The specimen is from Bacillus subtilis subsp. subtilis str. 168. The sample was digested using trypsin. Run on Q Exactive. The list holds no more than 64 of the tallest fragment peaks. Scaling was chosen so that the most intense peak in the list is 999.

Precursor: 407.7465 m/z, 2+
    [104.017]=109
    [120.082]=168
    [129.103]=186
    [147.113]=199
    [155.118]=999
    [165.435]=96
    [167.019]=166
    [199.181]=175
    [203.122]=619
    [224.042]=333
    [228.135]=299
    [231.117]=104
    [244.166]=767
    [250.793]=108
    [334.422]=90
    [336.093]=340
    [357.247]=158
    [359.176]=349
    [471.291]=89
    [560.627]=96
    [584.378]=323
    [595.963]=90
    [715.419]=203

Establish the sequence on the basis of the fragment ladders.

The precursor, m/z 407.7465 with charge state 2+, has neutral mass 813.478 Da.

y ions in order from the C-terminus, measured from water plus a proton (19.018):
y1 147.113: +128.095 = K
y2 244.166: +97.053 = P
y3 357.247: +113.081 = L/I
y4 471.291: +114.044 = N
y5 584.378: +113.087 = L/I
y6 715.419: +131.041 = M
From the end of the y ladder to the whole peptide (MH+): 99.07 = V

Matched to VMINLPK, 813.478 Da calc. Caveat: nothing in these steps tells L from I.

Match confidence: very high
Fragment assignments: 147.113 -> y1, 244.166 -> y2, 357.247 -> y3, 471.291 -> y4, 584.378 -> y5, 715.419 -> y6, 231.117 -> b2, 129.103 -> y1-18, 203.122 -> a2, 228.135 -> int. IN, 359.176 -> int. MIN